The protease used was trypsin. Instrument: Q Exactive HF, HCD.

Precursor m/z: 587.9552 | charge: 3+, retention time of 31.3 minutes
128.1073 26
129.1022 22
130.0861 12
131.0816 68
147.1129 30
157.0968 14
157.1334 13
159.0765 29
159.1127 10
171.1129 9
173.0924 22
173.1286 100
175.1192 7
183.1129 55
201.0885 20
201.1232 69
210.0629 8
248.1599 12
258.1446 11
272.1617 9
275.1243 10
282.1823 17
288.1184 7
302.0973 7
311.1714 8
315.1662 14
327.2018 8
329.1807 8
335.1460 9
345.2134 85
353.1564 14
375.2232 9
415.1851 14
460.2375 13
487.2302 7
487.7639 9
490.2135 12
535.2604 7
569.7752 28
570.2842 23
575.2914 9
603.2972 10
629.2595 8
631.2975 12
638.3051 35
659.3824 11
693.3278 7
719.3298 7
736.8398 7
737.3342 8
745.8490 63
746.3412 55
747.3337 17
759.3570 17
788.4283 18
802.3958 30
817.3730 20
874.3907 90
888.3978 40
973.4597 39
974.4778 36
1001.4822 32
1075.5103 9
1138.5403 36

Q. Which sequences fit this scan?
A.
1. SAISQHHIEQC(+57.02)RPQA - 99%

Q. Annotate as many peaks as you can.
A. a2 = 131.0816, b2 = 159.0765, y2-17 = 201.0885, b3 = 272.1617, internal-ISQ-18 = 311.1714, y3 = 315.1662, internal-ISQ = 329.1807, internal-SQH-18 = 335.1460, internal-SQH = 353.1564, internal-SQHH = 490.2135, y13(3+) = 535.2604, y9(2+) = 569.7752, y5 = 631.2975, y10(2+) = 638.3051, y11-18(2+) = 693.3278, y12-18(2+) = 736.8398, y12-17(2+) = 737.3342, y12(2+) = 745.8490, y6 = 759.3570, y13(2+) = 802.3958, y7 = 888.3978, y8 = 1001.4822, y9 = 1138.5403